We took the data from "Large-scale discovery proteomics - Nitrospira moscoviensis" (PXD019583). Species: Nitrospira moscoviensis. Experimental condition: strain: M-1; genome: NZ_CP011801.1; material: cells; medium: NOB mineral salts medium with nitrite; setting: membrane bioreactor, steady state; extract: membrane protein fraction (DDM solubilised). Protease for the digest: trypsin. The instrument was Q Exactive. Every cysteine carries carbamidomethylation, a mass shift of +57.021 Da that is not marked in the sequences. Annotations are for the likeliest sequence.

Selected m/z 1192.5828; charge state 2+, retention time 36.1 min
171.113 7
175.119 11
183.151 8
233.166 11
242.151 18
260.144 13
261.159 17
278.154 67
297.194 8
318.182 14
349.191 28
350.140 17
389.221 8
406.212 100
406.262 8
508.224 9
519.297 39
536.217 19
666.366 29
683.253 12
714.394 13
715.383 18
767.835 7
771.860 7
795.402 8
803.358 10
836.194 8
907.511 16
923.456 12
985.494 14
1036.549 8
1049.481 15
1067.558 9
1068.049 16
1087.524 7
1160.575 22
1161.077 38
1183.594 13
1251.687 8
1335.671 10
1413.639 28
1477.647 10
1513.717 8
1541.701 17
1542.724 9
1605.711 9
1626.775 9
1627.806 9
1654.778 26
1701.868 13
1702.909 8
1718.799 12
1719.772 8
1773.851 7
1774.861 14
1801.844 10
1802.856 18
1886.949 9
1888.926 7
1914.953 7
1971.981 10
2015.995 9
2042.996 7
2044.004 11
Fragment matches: 278.154: y2 | 349.191: y3 | 406.212: y4 | 519.297: y5 | 666.366: y6 | 907.511: y9 | 1335.671: y13 | 350.140: b3 | 536.217: b4 | 683.253: b5 | 1049.481: b8 | 1477.647: b12 | 767.835: b13++ | 1605.711: b14 | 803.358: b14++ | 1718.799: b15 | 260.144: y2-H2O | 985.494: b8-CH4SO | 1541.701: b14-CH4SO | 1914.953: b17-CH4SO | 2042.996: b19-CH4SO | 508.224: a4 | 1160.575: prec-CH4SO++ | 171.113: internal LG | 233.166: internal LF-CO | 242.151: internal GAL | 261.159: internal LF | 318.182: internal FLG | 389.221: internal GALF | 1161.077: prec-CH4SO++ 13C | 2044.004: b19-CH4SO 13C
Possible sequences:
* ADYWM[+15.9949]PLRPESDGALFLGAMK, confident
Chemical formula: C108H162N26O31S2 | Calculated mass: 2383.1341 Da | Precursor error: +7.1 ppm | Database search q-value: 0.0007 | From protein: Putative Nitrite oxidoreductase, alpha subunit (NITMOv2_4538, A0A0K2GJY5) | Location: 345-365 | Observed mass: 2383.151 Da